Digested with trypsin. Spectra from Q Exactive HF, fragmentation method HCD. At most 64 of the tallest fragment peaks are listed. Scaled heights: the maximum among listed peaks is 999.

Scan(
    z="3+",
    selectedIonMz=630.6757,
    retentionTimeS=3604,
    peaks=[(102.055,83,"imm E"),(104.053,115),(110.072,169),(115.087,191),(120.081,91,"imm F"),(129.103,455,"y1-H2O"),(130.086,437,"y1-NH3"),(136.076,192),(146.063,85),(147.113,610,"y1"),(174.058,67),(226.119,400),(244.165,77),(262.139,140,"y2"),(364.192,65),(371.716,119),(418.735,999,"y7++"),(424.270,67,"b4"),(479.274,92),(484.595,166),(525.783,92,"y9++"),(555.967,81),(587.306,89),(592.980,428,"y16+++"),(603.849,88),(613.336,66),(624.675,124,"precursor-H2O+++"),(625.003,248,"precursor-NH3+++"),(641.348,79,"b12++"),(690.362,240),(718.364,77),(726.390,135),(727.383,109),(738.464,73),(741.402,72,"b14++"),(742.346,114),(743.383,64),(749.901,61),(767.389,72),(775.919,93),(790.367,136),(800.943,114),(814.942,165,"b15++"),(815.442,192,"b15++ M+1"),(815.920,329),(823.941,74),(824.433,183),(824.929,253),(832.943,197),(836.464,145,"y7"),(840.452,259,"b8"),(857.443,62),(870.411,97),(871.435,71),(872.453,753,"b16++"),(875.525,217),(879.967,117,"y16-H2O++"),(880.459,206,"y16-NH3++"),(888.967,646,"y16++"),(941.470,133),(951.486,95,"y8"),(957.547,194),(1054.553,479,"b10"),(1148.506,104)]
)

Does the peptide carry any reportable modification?
Nope.

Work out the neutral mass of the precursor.
M = (m/z − 1.00728) × 3 = 1889.005 Da.

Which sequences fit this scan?
IPGRVSTEVDARLSFDK
Match probability: 99%